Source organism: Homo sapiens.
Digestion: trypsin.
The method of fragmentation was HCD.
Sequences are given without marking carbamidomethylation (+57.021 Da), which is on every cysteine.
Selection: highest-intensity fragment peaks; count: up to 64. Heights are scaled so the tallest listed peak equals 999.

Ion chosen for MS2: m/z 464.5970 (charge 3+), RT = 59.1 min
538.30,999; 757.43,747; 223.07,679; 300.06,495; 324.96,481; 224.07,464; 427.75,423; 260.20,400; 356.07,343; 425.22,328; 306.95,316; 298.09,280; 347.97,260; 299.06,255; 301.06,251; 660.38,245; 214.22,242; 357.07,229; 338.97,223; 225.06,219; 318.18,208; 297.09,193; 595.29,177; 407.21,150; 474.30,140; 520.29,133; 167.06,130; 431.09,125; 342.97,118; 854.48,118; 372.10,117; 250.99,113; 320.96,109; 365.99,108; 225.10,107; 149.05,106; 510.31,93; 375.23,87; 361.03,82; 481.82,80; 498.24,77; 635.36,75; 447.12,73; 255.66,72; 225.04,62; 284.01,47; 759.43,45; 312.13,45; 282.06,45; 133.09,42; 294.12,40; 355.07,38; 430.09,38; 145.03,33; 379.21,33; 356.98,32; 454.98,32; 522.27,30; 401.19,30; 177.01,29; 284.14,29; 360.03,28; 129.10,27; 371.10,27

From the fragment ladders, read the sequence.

Precursor neutral mass is 1390.769 Da (m/z 464.5970, charge state 3+).

In the y series, reading runs from the C-terminus and begins at water plus a proton (19.018):
y2 260.20: +241.18 = a mass that would fit K + L/I
y3 375.23: +115.03 = D
y4 474.30: +99.07 = V
y5 660.38: +186.08 = W
y6 757.43: +97.05 = P
y7 854.48: +97.05 = P
Mass difference, last y ion to MH+: 537.30 = a gap, left open

Start at 1.007 (a proton) and follow the b series from the N-terminus:
b2 225.10: +224.09 = a mass that would fit H + S
b3 312.13: +87.03 = S
b4 425.22: +113.09 = L/I
b5 538.30: +113.08 = L/I
b6 635.36: +97.06 = P

These steps get as far as [gap 224.09]SLLPPWVD[gap 241.18], leaving the gaps open. L = Leu or Ile.

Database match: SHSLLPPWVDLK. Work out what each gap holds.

Gap 224.09 -> SH (224.091)
Gap 241.18 -> LK (241.179)
Peptide mass: 1390.761 Da (calculated).

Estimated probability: 99%
Explained peaks: 538.30 b5+ | 757.43 y6+ | 427.75 y7++ | 260.20 y2+ | 425.22 b4+ | 660.38 y5+ | 318.18 b6++ | 595.29 int(PPWVD) | 407.21 b4-H2O+ | 474.30 y4+ | 520.29 b5-H2O+ | 854.48 y7+ | 225.10 b2+ | 510.31 a5+ | 375.23 y3+ | 498.24 int(PWVD) | 635.36 b6+ | 312.13 b3+ | 294.12 b3-H2O+ | 379.21 y6++ | 401.19 int(WVD) | 129.10 y1-H2O+